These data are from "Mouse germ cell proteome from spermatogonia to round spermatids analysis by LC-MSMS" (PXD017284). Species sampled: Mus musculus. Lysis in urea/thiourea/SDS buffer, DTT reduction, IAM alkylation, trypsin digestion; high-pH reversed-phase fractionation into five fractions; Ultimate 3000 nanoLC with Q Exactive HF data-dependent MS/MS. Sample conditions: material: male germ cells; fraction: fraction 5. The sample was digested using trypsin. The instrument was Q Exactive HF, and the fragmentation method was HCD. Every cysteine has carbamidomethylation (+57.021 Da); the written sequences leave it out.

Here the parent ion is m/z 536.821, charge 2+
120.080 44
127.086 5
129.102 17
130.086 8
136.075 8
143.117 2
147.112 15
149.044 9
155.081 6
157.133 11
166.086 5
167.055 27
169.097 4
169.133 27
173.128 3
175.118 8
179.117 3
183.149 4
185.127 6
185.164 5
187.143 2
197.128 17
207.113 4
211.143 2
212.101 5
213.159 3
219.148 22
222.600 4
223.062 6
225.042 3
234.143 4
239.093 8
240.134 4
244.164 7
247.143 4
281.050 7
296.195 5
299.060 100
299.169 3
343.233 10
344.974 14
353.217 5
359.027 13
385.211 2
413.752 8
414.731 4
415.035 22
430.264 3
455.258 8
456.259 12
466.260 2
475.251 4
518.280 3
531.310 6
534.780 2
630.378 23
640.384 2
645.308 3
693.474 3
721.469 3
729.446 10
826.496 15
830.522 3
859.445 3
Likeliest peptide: FVPVVTSPVK
Conf.: confident, 99%
Competing matches: none close
Modifications: none
Elemental formula: C52H85N11O13
Theoretical neutral mass: 1071.6328 Da
Cleavages seen: 7 of 9
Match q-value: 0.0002
Taxon: Mus musculus
Order not fixed by the main ion series: F1-V2, P8-V9
Peak annotations: imm F = 120.080, y6 = 630.378, a2 = 219.148, y1-H2O = 129.102, y1 = 147.112, y8 = 826.496, y7 = 729.446, y3 = 343.233, y1-NH3 = 130.086, y8 2+ = 413.752, y5 = 531.310, internal VPV = 296.195, b2 = 247.143, y4 = 430.264